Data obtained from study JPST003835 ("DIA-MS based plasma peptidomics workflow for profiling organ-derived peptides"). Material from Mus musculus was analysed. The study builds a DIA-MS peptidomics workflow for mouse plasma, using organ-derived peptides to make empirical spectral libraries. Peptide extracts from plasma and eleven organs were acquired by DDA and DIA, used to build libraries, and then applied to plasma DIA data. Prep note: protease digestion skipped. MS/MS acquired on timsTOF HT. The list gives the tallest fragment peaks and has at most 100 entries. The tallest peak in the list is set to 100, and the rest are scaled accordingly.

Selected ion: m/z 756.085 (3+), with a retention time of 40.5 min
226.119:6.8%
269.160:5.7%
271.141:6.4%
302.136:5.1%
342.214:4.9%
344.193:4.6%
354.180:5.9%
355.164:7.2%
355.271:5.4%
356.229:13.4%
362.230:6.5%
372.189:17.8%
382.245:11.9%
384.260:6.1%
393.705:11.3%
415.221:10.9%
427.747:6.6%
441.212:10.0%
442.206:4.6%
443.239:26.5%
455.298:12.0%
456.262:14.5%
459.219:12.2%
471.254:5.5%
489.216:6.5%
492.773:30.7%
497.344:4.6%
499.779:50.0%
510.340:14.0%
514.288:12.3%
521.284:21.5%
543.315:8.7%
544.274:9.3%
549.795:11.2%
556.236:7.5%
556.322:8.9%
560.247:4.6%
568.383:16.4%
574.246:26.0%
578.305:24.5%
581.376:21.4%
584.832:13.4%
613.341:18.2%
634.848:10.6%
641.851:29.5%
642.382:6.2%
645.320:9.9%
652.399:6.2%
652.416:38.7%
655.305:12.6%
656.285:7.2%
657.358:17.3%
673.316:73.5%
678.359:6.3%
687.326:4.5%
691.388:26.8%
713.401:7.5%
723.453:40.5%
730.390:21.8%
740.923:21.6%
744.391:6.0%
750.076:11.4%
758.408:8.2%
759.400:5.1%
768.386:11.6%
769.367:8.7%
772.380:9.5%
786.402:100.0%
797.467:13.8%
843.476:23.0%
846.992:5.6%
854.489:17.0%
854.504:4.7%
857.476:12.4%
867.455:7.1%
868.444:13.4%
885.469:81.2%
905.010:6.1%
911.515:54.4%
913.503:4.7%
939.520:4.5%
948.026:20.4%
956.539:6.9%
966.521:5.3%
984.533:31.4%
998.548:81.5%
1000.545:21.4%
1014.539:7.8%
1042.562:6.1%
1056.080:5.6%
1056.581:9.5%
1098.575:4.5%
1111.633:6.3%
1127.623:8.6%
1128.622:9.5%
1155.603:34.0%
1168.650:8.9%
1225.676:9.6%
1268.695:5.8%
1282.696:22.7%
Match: (ac)-SNKSDVIVVGGGISGMAAAKLLH
ID confidence: 99%
Other contenders: n/a
Elemental formula: C98H168N28O31S
Calculated mass: 2265.2151 Da
Cleavages seen: 20 of 22
Taxon: Mus musculus
Precursor neutral mass: 2265.233 Da
What each peak is:
mz,ion
269.160,y2+
382.245,y3+
510.340,y4+
581.376,y5+
652.416,y6+
723.453,y7+
362.230,y7++
854.489,y8+
427.747,y8++
911.515,y9+
456.262,y9++
998.548,y10+
499.779,y10++
1111.633,y11+
556.322,y11++
1168.650,y12+
584.832,y12++
1225.676,y13+
613.341,y13++
1282.696,y14+
641.851,y14++
691.388,y15++
740.923,y16++
797.467,y17++
846.992,y18++
948.026,y20++
372.189,b3+
459.219,b4+
574.246,b5+
673.316,b6+
786.402,b7+
393.705,b7++
885.469,b8+
443.239,b8++
984.533,b9+
492.773,b9++
521.284,b10++
1098.575,b11+
549.795,b11++
1155.603,b12+
578.305,b12++
1268.695,b13+
634.848,b13++
678.359,b14++
1056.080,b22++
939.520,y20-NH3++
354.180,b3-H2O+
355.164,b3-NH3+
441.212,b4-H2O+
556.236,b5-H2O+
655.305,b6-H2O+
656.285,b6-NH3+
768.386,b7-H2O+
769.367,b7-NH3+
867.455,b8-H2O+
868.444,b8-NH3+
966.521,b9-H2O+
344.193,a3+
645.320,a6+
758.408,a7+
857.476,a8+
956.539,a9+
750.076,p-H2O+++
271.141,internal VGGG
302.136,internal SDV
342.214,internal AAAK
355.271,internal KLL
384.260,internal AAKL
415.221,internal SDVI
1056.581,b22++ M+1